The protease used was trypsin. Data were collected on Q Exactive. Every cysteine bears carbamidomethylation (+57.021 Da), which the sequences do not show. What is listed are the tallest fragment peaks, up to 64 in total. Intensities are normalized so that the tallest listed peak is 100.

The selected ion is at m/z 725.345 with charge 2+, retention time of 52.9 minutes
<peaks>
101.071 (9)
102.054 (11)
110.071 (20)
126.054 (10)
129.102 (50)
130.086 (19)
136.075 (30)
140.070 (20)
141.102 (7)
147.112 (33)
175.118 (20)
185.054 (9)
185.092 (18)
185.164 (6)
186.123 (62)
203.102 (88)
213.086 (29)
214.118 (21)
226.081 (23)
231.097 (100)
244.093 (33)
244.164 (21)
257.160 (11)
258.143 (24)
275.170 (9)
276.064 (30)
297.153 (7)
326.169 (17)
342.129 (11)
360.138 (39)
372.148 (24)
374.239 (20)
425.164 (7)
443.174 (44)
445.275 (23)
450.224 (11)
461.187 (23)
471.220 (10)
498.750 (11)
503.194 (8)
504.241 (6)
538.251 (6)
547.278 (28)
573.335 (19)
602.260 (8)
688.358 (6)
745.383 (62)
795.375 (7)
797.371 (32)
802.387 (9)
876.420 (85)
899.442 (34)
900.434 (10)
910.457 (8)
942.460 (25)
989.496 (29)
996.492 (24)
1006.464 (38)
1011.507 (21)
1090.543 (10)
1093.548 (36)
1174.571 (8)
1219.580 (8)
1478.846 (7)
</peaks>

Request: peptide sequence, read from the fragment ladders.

The precursor ion at m/z 725.345 carries charge 2+, so its neutral mass is 1448.675 Da.

Starting from water plus a proton (19.018), the y series reads from the C-terminus:
y1 147.112: +128.094 = K
y2 275.170: +128.058 = Q
y3 374.239: +99.069 = V
y4 445.275: +71.036 = A
y5 573.335: +128.060 = Q
y6 688.358: +115.023 = D
y7 745.383: +57.025 = G
y8 876.420: +131.037 = M
y9 989.496: +113.076 = L/I
y10 1090.543: +101.047 = T
y11 1219.580: +129.037 = E
From the final y ion to the full peptide (MH+): 230.10 = a mass that would fit E + T, or M + V

b ladder (N-terminus first), start = proton (1.007):
b2 231.097: +230.090 = a mass that would fit E + T, or M + V
b3 360.138: +129.041 = E
b4 461.187: +101.049 = T

Sequence with mass gaps: (230.090 Da)ETLMGDQAVQK. L = Leu or Ile.

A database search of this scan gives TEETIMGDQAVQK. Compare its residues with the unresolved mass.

- TE: calculated 230.090, observed 230.090
Calculated mass 1448.682 Da; observed 1448.675 Da.

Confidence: almost certain
Annotation:
imm Q	101.071
imm E	102.054
y1-H2O+	129.102
y1-NH3+	130.086
y1+	147.112
a2+	203.102
b2-H2O+	213.086
b2+	231.097
internal DQ	244.093
y2-H2O+	257.160
y2-NH3+	258.143
y2+	275.170
b3-H2O+	342.129
b3+	360.138
internal GDQA	372.148
y3+	374.239
b4-H2O+	443.174
y4+	445.275
b4+	461.187
y5+	573.335
y6+	688.358
y7+	745.383
y8+	876.420
y9+	989.496
y10+	1090.543
y11+	1219.580